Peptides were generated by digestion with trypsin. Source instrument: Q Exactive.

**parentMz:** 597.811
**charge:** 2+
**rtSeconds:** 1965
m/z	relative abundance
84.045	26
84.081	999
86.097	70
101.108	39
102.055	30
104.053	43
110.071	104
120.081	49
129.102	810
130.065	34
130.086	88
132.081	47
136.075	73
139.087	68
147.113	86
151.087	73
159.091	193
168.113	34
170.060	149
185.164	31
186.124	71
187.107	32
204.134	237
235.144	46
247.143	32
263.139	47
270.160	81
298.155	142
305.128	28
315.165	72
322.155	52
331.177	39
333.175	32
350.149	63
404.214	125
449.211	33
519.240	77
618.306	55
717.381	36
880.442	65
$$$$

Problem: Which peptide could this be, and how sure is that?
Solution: {"KWYVVDAEGK": "99%"}

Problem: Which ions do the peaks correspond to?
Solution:
- imm(E-H2O), 84.045
- imm(K-NH3), 84.081
- a1, 101.108
- imm(E), 102.055
- y1-H2O, 129.102
- y1-NH3, 130.086
- imm(Y), 136.075
- y1, 147.113
- imm(W), 159.091
- y2-H2O, 186.124
- y2-NH3, 187.107
- y2, 204.134
- b2-NH3, 298.155
- y3-H2O, 315.165
- y3, 333.175
- y4, 404.214
- y5, 519.240
- y6, 618.306
- y7, 717.381
- y8, 880.442

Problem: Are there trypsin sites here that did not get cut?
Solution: Cleavage was missed after K1, for a total of 1.